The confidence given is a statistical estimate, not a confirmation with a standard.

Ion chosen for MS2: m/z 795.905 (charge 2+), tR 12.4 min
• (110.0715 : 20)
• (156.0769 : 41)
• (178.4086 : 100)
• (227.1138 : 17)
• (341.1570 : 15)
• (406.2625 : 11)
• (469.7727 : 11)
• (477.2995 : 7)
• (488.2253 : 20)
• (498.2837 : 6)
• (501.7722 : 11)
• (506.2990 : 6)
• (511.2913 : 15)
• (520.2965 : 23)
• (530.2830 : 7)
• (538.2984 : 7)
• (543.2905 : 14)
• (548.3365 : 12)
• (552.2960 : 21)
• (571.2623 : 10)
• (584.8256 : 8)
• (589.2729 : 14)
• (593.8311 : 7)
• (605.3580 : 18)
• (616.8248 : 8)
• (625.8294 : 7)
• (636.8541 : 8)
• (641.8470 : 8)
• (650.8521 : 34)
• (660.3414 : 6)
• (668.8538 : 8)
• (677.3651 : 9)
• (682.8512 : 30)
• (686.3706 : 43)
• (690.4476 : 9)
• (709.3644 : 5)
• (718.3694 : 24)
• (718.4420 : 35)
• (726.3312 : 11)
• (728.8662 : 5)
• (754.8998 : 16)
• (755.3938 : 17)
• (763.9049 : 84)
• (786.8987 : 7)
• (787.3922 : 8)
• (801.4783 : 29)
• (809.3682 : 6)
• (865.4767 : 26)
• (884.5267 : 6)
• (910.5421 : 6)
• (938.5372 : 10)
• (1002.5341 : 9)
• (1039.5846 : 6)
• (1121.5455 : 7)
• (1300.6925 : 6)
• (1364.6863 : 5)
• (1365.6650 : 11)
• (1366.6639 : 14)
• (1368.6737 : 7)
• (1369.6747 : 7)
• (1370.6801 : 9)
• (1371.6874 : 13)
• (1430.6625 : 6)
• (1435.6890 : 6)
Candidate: [TMTpro]-TAAGLM[Oxidation]HTFNAH
Assignment confidence: 99%
Modifications: a TMTpro tag on the N-terminus and oxidation on M6
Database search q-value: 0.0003
Neutral mass: 1589.795 Da
Cleavage: one end was not made by the enzyme
Peak labels: {"imm(H)": 110.0715, "y1": 156.0769, "y2": 227.1138, "y3": 341.1570, "b1": 406.2625, "b2": 477.2995, "y4": 488.2253, "b7^2": 501.7722, "b8-H2O^2": 543.2905, "b3": 548.3365, "b8^2": 552.2960, "y5-H2O": 571.2623, "y5": 589.2729, "b4": 605.3580, "b9-H2O^2": 616.8248, "b9^2": 625.8294, "b10^2": 682.8512, "a5": 690.4476, "b11-H2O^2": 709.3644, "b11^2": 718.3694, "b5": 718.4420, "y6": 726.3312, "p-CH4SO^2": 763.9049, "p-H2O^2": 786.8987, "p-NH3^2": 787.3922, "b6-CH4SO": 801.4783, "y7-CH4SO": 809.3682, "b6": 865.4767, "b7-CH4SO": 938.5372, "b7": 1002.5341, "b8-CH4SO": 1039.5846, "y11-CH4SO": 1121.5455, "b10-CH4SO": 1300.6925, "b10": 1364.6863}

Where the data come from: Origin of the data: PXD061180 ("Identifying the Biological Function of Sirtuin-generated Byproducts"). Biological source: Homo sapiens. Recorded for this sample: strain: HCT116; material: cell lysate; extract: soluble fraction after 48-58 °C heat gradient; multiplexed treatments: water control, O-acetyl-ADP-ribose, ADP-ribose, nicotinamide, NAD, AMP (1 mM each). For digestion, trypsin was used. Spectra were acquired by HCD fragmentation; the instrument was Orbitrap Fusion Lumos.